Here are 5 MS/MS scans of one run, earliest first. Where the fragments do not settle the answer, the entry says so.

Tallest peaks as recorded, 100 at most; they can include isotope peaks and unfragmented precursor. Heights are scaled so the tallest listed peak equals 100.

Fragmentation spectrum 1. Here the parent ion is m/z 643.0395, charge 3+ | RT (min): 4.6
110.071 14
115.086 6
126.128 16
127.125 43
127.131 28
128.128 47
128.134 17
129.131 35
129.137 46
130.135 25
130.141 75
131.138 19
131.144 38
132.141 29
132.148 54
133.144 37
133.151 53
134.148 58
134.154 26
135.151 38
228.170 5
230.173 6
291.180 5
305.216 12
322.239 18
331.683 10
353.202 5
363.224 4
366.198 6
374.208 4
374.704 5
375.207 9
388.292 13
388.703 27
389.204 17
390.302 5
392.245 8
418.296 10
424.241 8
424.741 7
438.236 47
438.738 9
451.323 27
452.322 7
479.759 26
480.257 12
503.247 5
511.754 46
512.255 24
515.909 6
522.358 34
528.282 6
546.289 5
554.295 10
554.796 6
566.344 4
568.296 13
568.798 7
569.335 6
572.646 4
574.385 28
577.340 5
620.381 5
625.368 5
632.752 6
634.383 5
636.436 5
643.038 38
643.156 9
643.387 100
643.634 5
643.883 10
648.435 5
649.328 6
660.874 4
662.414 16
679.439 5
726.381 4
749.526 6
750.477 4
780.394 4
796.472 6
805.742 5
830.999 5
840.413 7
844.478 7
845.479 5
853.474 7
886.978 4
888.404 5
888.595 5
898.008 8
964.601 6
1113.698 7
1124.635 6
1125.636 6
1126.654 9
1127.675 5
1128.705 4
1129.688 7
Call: [TMTpro]-YHGNVM[Oxidation]LLRAK[TMTpro] picked at isotope +1 (prob. 85%) / other (prob. 15%)
Fragment matches: 110.07 [immonium H], 126.13 [reporter], 127.13 [reporter], 127.13 [reporter], 128.13 [reporter], 128.13 [reporter], 129.13 [reporter], 129.14 [reporter], 130.14 [reporter], 130.14 [reporter], 131.14 [reporter], 131.14 [reporter], 132.14 [reporter], 132.15 [reporter], 133.14 [reporter], 133.15 [reporter], 134.15 [reporter], 134.15 [reporter], 135.15 [reporter], 305.22 [whole tag], 331.68 [b3 2+], 374.21 [internal M[Oxidation]LL], 388.70 [b4 2+], 389.20 [b4 2+ M+1], 438.24 [b5 2+], 438.74 [b5 2+ M+1], 451.32 [y1], 452.32 [y1 M+1], 503.25 [b6-NH3 2+], 511.75 [b6 2+], 512.26 [b6 2+ M+1], 522.36 [y2], 568.30 [b7 2+], 568.80 [b7 2+ M+1], 577.34 [a2]

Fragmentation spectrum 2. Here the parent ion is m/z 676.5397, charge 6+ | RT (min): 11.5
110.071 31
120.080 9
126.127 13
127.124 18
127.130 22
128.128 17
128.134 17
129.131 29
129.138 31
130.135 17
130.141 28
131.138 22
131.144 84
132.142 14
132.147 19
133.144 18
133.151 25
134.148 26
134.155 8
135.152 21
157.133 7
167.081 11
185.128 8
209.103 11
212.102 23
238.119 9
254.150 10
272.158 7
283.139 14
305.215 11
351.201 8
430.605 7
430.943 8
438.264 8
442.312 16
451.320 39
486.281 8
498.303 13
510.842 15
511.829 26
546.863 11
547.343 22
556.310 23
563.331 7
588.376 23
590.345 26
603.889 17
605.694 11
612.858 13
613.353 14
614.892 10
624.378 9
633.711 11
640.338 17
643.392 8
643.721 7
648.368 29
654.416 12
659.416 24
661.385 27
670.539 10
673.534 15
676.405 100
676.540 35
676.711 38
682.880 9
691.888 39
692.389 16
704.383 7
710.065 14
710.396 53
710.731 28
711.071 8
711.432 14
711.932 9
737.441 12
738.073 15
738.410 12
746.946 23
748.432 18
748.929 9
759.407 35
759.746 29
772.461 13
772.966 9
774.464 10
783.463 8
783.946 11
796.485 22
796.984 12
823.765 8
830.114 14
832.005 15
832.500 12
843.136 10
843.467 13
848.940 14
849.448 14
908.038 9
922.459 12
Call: [TMTpro]-K[TMTpro]VADALTNAVAHVDDM[Oxidation]PNALSALSDLHAHK[TMTpro] picked at isotope +1 (prob. 90%) / [TMTpro]-K[TMTpro]VADALTNAVAHVDDMP[Oxidation]NALSALSDLHAHK[TMTpro] picked at isotope +1 (prob. 10%)
Fragment matches (top candidate): 110.07 [immonium H], 126.13 [reporter], 127.12 [reporter], 127.13 [reporter], 128.13 [reporter], 128.13 [reporter], 129.13 [reporter], 129.14 [reporter], 130.14 [reporter], 130.14 [reporter], 131.14 [reporter], 131.14 [reporter], 132.14 [reporter], 132.15 [reporter], 133.14 [reporter], 133.15 [reporter], 134.15 [reporter], 134.16 [reporter], 135.15 [reporter], 157.13 [internal AL-CO], 185.13 [internal AL], 209.10 [internal AH], 212.10 [internal PN], 254.15 [internal ALS-H2O], 272.16 [internal ALS], 283.14 [internal PNA], 305.22 [whole tag], 451.32 [y1], 511.83 [b4 2+], 547.34 [b5 2+], 556.31 [y7 2+], 588.38 [y2], 603.89 [b6 2+], 612.86 [y8 2+], 633.71 [b13 3+], 648.37 [y9 2+], 654.42 [b7 2+], 659.42 [y3], 673.53 [prec-NH3 6+], 682.88 [y10-H2O 2+], 691.89 [y10 2+], 692.39 [y10 2+ M+1], 710.40 [b15 3+], 710.73 [b15 3+ M+1], 711.07 [b15 3+ M+2], 711.43 [b8 2+], 711.93 [b8 2+ M+1], 746.95 [b9 2+], 748.43 [y11 2+], 748.93 [y11 2+ M+1], 759.41 [b16 3+], 759.75 [b16 3+ M+1], 783.95 [y12 2+], 796.49 [y4], 832.01 [b11 2+], 832.50 [b11 2+ M+1]

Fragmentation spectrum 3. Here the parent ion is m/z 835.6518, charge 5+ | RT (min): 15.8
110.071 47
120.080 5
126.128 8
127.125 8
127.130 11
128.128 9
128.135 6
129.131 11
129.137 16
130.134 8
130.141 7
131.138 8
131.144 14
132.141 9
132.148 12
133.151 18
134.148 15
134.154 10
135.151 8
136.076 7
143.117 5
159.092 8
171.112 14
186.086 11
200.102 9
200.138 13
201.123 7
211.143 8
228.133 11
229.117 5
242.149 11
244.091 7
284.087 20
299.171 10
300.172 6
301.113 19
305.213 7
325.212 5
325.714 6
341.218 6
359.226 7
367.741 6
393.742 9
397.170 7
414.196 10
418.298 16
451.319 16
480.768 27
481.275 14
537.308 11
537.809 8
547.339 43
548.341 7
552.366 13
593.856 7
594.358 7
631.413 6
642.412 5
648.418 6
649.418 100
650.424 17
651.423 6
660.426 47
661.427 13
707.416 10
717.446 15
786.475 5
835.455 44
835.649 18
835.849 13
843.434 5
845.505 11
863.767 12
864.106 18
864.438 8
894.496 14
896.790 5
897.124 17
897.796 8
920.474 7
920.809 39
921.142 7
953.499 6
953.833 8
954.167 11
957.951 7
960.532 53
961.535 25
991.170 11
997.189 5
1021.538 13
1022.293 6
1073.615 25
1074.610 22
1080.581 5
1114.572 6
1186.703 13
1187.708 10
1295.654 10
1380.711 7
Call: [TMTpro]-LEIGQDLIQVAVAQYADTVRPEFYFNTHPTK[TMTpro] picked at isotope +2 (prob. 55%) / [TMTpro]-LEIGQDLIQVAVAQYADTVRPEFYFN[Deamidated]THPTK[TMTpro] picked at isotope +1 (prob. 40%)
Fragment matches (top candidate): 110.07 [immonium H], 120.08 [immonium F], 126.13 [reporter], 127.13 [reporter], 127.13 [reporter], 128.13 [reporter], 128.14 [reporter], 129.13 [reporter], 129.14 [reporter], 130.13 [reporter], 130.14 [reporter], 131.14 [reporter], 131.14 [reporter], 132.14 [reporter], 132.15 [reporter], 133.15 [reporter], 134.15 [reporter], 134.15 [reporter], 135.15 [reporter], 136.08 [immonium Y], 143.12 [internal IG-CO], 171.11 [internal IG], 186.09 [internal GQ], 200.10 [internal AQ], 200.14 [internal QV-CO], 201.12 [internal TV], 228.13 [internal QV], 229.12 [internal DL], 242.15 [internal IQ], 244.09 [internal QD], 299.17 [internal IGQ], 301.11 [internal GQD], 305.21 [whole tag], 325.21 [y3 2+], 325.71 [y3 2+ M+1], 341.22 [internal IQV], 393.74 [y4 2+], 414.20 [internal IGQD], 418.30 [b1], 451.32 [y1], 547.34 [b2], 548.34 [b2 M+1], 552.37 [y2], 631.41 [y3-H2O], 642.41 [b3-H2O], 649.42 [y3], 650.42 [y3 M+1], 651.42 [y3 M+2], 660.43 [b3], 661.43 [b3 M+1], 717.45 [b4], 786.48 [y4], 845.51 [b5], 863.77 [y19 3+], 864.11 [y19 3+ M+1], 864.44 [y19 3+ M+2], 896.79 [y20 3+], 897.12 [y20 3+ M+1], 920.47 [y21 3+], 920.81 [y21 3+ M+1], 921.14 [y21 3+ M+2], 953.50 [y22 3+], 953.83 [y22 3+ M+1], 954.17 [y22 3+ M+2], 960.53 [b6], 961.54 [b6 M+1], 1073.62 [b7], 1074.61 [b7 M+1], 1186.70 [b8], 1187.71 [b8 M+1]

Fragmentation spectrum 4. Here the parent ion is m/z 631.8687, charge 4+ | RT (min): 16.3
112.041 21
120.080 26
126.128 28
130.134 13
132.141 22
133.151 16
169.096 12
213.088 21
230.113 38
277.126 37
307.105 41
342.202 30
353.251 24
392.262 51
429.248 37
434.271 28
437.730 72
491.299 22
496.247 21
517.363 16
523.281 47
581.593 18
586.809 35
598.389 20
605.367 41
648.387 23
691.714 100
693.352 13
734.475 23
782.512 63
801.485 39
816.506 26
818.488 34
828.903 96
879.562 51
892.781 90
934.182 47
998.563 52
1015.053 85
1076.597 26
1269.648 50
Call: [TMTpro]-ELGLTEQDIIDLPALFK[TMTpro] picked at isotope +1 (prob. 75%) / other (prob. 25%)
Fragment matches: 120.08 [immonium F], 126.13 [reporter], 130.13 [reporter], 132.14 [reporter], 133.15 [reporter], 598.39 [y2], 782.51 [y4], 818.49 [b5], 879.56 [y5]

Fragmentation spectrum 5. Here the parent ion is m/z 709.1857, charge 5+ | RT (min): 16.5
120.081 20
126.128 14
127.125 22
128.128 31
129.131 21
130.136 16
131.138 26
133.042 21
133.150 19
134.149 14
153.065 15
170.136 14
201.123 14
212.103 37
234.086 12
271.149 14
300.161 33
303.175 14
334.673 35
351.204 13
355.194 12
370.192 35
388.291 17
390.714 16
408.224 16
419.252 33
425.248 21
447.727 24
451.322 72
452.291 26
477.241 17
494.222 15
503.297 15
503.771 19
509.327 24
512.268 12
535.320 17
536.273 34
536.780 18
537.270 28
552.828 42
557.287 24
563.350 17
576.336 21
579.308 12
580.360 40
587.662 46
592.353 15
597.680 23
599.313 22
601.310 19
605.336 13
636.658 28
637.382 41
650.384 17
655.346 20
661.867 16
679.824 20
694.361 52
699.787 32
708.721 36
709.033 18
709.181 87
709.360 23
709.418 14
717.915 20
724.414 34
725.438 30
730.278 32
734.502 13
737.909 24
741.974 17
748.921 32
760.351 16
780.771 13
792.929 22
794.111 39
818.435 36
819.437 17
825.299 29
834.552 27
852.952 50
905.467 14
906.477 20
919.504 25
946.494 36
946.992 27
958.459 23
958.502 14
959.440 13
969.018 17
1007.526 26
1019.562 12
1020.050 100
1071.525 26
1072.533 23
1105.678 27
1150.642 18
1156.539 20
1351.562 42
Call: [TMTpro]-FM[Oxidation]C[Carbamidomethyl]AQLPNPVLDSISIIDTPGILSGEK[TMTpro] picked at isotope +2 (prob. 90%)
Fragment matches: 120.08 [immonium F], 126.13 [reporter], 127.13 [reporter], 128.13 [reporter], 129.13 [reporter], 130.14 [reporter], 131.14 [reporter], 133.04 [immonium C(cam)], 133.15 [reporter], 134.15 [reporter], 419.25 [y5 2+], 451.32 [y1], 452.29 [b1], 535.32 [b2-CH4SO], 552.83 [y8 2+], 580.36 [y2], 599.31 [b2], 637.38 [y3], 724.41 [y4], 958.46 [b5], 1007.53 [b6-CH4SO], 1071.53 [b6], 1072.53 [b6 M+1]

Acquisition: Species sampled: Homo sapiens. Sample conditions: run type: fraction series; material: spinal cord tissue; extract: high-pH reversed-phase peptide fraction; fraction: 24. The protease used was trypsin. The spectra come from Orbitrap Astral, and fragmentation was by HCD.